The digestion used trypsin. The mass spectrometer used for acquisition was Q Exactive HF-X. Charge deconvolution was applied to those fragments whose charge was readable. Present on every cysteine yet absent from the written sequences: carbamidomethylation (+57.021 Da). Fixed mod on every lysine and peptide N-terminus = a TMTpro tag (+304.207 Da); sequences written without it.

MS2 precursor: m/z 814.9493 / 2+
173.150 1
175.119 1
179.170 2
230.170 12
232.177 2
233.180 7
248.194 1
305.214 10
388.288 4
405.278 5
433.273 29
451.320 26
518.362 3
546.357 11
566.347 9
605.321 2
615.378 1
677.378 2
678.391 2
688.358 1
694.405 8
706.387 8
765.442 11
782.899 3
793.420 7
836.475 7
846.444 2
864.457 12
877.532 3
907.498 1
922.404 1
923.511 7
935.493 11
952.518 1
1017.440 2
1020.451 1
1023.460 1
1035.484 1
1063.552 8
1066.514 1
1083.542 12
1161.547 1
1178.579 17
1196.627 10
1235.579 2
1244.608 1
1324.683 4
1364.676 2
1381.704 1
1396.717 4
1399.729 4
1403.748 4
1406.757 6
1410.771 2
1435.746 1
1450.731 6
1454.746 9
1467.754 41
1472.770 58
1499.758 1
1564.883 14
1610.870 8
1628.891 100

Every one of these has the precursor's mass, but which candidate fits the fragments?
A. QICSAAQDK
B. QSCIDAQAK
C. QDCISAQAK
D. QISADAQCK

Answer: A, QICSAAQDK. The number of matched b and y ions is 16 for A, 6 for B, 4 for C and 6 for D.

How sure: 0.99
Annotated peaks:
- precursor, 1628.891
- b1, 433.273
- y1, 451.320
- b8, 1178.579
- y7, 1083.542
- b5, 864.457
- b2, 546.357
- b6, 935.493
- y4, 765.442
- y8, 1196.627
- cleaved tag, 305.214
- y2, 566.347
- y3, 694.405
- b3, 706.387
- b7, 1063.552
- b4, 793.420
- y6, 923.511
- y5, 836.475
- a1, 405.278
- a2, 518.362
- b5-H2O, 846.444
- a3, 678.391
- y3-NH3, 677.378
- b8-NH3, 1161.547
- y7-NH3, 1066.514
- a6, 907.498